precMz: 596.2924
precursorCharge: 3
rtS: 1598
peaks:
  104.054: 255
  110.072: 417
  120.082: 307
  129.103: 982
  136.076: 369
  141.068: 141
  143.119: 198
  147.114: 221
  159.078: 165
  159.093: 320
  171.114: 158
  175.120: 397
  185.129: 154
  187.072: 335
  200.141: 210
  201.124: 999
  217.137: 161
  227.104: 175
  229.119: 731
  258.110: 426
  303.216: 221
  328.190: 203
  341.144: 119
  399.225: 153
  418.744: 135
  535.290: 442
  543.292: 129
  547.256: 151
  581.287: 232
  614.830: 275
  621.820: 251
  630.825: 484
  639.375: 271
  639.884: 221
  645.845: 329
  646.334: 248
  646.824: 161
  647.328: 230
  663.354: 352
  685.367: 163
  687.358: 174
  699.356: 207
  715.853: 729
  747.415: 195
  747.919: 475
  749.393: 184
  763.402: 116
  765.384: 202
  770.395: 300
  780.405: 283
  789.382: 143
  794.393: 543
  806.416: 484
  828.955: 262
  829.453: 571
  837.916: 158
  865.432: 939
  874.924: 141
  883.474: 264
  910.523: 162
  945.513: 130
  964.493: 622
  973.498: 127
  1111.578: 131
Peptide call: ADAVGMMEVLAGHSDKR (prob. 99%)
PTMs: none
Error: +2.9 ppm
Intensity explained: 22%
Backbone bonds with an ion: 10 of 16
Interpreted peaks: 104.054 imm. M | 110.072 imm. H | 159.078 a2 | 175.120 y1 | 187.072 b2 | 258.110 b3 | 303.216 y2 | 621.820 y11^2+ | 699.356 y6 | 715.853 y13^2+ | 765.384 y14^2+ | 770.395 y7 | 883.474 y8 | 1111.578 y10
Likely also present: DIVAMQGPFSK (2+), giving 147.114 y1 | 229.119 b2 | 328.190 b3 | 399.225 b4 | 535.290 y5 | 663.354 y6 | 794.393 y7 | 865.432 y8 | 964.493 y9

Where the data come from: Source organism: Acididesulfobacillus acetoxydans. Conditions of this sample: strain: DSM 29876; material: cells; medium: anoxic basal medium with glycerol and yeast extract; time: mid-exponential phase; treatment: nitrate as electron acceptor (20 mM nitrate). The digesting enzyme was trypsin. Acquired on Orbitrap Exploris 480 with HCD.